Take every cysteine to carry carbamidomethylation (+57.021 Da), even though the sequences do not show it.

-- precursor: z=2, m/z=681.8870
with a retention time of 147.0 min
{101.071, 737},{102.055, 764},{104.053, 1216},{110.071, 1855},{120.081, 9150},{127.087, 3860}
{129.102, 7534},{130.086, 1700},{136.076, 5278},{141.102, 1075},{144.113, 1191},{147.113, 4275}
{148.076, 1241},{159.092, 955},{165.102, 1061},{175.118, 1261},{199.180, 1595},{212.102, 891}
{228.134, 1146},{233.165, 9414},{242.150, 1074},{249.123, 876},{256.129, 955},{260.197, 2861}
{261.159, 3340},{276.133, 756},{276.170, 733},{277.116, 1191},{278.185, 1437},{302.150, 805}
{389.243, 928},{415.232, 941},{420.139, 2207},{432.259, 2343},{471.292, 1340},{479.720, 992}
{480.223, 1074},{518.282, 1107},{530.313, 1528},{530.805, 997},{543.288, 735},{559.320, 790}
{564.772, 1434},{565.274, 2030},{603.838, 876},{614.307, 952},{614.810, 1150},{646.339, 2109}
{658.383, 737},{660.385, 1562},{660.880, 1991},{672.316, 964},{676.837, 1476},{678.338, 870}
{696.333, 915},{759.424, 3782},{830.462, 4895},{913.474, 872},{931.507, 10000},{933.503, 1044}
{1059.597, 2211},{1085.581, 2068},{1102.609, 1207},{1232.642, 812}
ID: [Carbamyl]-LFKTALQEEIK - high
Theoretical neutral mass: 1361.7555 Da | Mass error: +2.9 ppm | Bond coverage: 10 of 10 | Residues whose order the peaks leave open: none
Ion assignments:
{101.071, 737} = Imm-Q,{102.055, 764} = Imm-E,{104.053, 1216} = n/a,{110.071, 1855} = n/a,{120.081, 9150} = Imm-F,{127.087, 3860} = n/a
{129.102, 7534} = a1+,{130.086, 1700} = y1-NH3+,{136.076, 5278} = n/a,{141.102, 1075} = n/a,{144.113, 1191} = n/a,{147.113, 4275} = y1+
{148.076, 1241} = n/a,{159.092, 955} = n/a,{165.102, 1061} = n/a,{175.118, 1261} = n/a,{199.180, 1595} = n/a,{212.102, 891} = n/a
{228.134, 1146} = n/a,{233.165, 9414} = n/a,{242.150, 1074} = LQ internal,{249.123, 876} = n/a,{256.129, 955} = n/a,{260.197, 2861} = y2+
{261.159, 3340} = n/a,{276.133, 756} = n/a,{276.170, 733} = a2+,{277.116, 1191} = n/a,{278.185, 1437} = n/a,{302.150, 805} = n/a
{389.243, 928} = y3+,{415.232, 941} = b3-NH3+,{420.139, 2207} = n/a,{432.259, 2343} = b3+,{471.292, 1340} = n/a,{479.720, 992} = n/a
{480.223, 1074} = n/a,{518.282, 1107} = y4+,{530.313, 1528} = n/a,{530.805, 997} = n/a,{543.288, 735} = b9-H2O++,{559.320, 790} = n/a
{564.772, 1434} = n/a,{565.274, 2030} = n/a,{603.838, 876} = y10++,{614.307, 952} = n/a,{614.810, 1150} = n/a,{646.339, 2109} = y5+
{658.383, 737} = n/a,{660.385, 1562} = n/a,{660.880, 1991} = n/a,{672.316, 964} = n/a,{676.837, 1476} = n/a,{678.338, 870} = n/a
{696.333, 915} = n/a,{759.424, 3782} = y6+,{830.462, 4895} = y7+,{913.474, 872} = n/a,{931.507, 10000} = y8+,{933.503, 1044} = n/a
{1059.597, 2211} = y9+,{1085.581, 2068} = n/a,{1102.609, 1207} = n/a,{1232.642, 812} = n/a

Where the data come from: Species sampled: Homo sapiens. Sample details: strain: LoVo. The enzyme used for digestion was trypsin. Fragmentation was done with HCD.